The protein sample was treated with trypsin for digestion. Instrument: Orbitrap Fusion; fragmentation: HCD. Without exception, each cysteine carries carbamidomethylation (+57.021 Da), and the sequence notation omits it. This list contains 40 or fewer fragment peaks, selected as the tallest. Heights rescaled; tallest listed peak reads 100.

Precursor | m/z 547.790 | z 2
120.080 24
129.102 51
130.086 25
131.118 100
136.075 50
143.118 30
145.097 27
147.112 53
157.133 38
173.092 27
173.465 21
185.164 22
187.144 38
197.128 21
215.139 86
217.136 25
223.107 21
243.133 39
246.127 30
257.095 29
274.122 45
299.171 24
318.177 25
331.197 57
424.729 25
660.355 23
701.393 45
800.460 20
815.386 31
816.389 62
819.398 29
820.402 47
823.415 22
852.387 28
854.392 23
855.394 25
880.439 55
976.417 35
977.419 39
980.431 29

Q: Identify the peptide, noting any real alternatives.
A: LTGYSLEPSK (almost certain)

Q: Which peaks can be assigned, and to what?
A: b2 215.139, y3 331.197, y8 880.439, y1 147.112, y1-H2O 129.102, Y immonium 136.075, a2 187.144, y1-NH3 130.086, y6 660.355, y7 823.415, b2-H2O 197.128

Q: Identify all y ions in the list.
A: y1, y3, y6, y7 and y8.

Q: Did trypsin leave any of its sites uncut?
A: There are none.

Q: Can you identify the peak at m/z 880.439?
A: mz=880.439; ion=y8; description=the last 8 residues (GYSLEPSK), charge 1+